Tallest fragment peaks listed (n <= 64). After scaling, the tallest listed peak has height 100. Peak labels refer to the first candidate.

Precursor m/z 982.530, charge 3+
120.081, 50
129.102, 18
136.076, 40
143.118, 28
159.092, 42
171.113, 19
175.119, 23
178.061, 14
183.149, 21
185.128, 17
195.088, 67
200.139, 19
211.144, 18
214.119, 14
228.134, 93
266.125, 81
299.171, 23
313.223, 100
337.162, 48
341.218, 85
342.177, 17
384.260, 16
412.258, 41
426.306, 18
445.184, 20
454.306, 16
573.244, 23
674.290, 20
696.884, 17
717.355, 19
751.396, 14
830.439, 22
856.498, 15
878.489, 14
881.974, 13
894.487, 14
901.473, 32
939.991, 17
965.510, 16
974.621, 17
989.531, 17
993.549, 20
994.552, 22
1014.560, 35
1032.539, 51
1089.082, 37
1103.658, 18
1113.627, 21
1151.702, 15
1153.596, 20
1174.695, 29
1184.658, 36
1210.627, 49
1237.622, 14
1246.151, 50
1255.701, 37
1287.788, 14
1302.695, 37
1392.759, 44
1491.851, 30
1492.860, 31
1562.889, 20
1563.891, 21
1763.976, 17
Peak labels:
y1 +R	175.119
y6	717.355
y7 +I	830.439
y8 +A	901.473
y9 +L	1014.560
y10 +V	1113.627
y11 +A	1184.658
y12 +A	1255.701
y13 +H	1392.759
y13(2+)	696.884
y17(2+)	881.974
y20(2+) +SVD	1032.539
y21(2+) +L	1089.082
y22(2+) +E	1153.596
y23(2+) +N	1210.627
y24(2+) +A	1246.151
y25(2+) +L	1302.695
b2 +IG	171.113
b3 +G	228.134
b4 +I	341.218
b5 +L	454.306
y24-17(2+)	1237.622
b8-17	751.396
a2	143.118
a3	200.139
a4	313.223
a5	426.306
internal LA	185.128
internal LAN	299.171
internal ILAN	412.258
Peptide: IGGILANELSVDEAAVHAAVLAINEAVER via the M+1 peak
Conf.: 90%
Elemental formula: C128H214N36O43; Calculated mass: 2943.5665 Da; Cleavages seen: 18 of 28; From protein: Ras GTPase-activating-like protein IQGAP3 (IQGAP3, Q86VI3); Protein positions: 192-220; Precursor neutral mass: 2944.568 Da (M+1 peak); Residues the ladder does not order: I1-G2, S10-D12, E13-V16, N24-E28

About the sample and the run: Origin (species): Homo sapiens. Experimental condition: material: cells. Cleaved with trypsin. Method used for fragmentation: HCD.